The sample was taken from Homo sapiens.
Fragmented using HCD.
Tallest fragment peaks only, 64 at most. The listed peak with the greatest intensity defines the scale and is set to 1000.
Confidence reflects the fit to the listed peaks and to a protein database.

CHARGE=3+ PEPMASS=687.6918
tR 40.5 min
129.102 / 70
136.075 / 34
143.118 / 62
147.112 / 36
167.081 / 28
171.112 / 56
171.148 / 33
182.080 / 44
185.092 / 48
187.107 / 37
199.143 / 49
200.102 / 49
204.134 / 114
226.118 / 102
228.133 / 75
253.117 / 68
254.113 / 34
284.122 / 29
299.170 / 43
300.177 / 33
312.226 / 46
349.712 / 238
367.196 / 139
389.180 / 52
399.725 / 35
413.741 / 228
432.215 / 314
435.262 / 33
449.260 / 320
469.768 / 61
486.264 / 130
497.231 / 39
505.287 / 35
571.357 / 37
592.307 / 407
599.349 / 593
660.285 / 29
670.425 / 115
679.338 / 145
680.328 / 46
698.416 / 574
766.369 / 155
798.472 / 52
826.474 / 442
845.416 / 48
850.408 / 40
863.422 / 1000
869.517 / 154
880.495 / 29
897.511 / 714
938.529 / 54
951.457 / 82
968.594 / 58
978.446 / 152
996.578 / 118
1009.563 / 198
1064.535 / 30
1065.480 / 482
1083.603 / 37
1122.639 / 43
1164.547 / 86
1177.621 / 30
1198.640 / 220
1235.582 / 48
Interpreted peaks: y1 147.112 | y2 204.134 | y3 367.196 | y5 592.307 | y6 679.338 | y7 766.369 | y8 863.422 | y8^2+ 432.215 | y9 978.446 | y10 1065.480 | y11 1164.547 | y12 1235.582 | b4 486.264 | b5 599.349 | b5^2+ 300.177 | b6 698.416 | b6^2+ 349.712 | b7 826.474 | b7^2+ 413.741 | b8 897.511 | b8^2+ 449.260 | b9 996.578 | b10 1083.603 | b11 1198.640 | y1-18 129.102 | y2-17 187.107 | y8-18 845.416 | a5 571.357 | a6 670.425 | a8 869.517 | int. AV-28 143.118 | int. PS-18 167.081 | int. AV 171.112 | int. PS 185.092 | int. QA 200.102 | int. PQ 226.118 | int. VQ 228.133 | int. VQA 299.170 | int. PQY 389.180 | int. PSSPQ 497.231 | imm. Y 136.075
Sequences that fit: {"RLSELVQAVSDPSSPQYGK": "99%"}
Modified residues: none; Calculated monoisotopic mass: 2060.0538 Da; Intensity explained: 87%; Source protein: Tripeptidyl-peptidase 1 (TPP1, O14773); Residues: 60-78; Neutral mass: 2060.054 Da; Order taken from the database: R1-E4, P15-Q16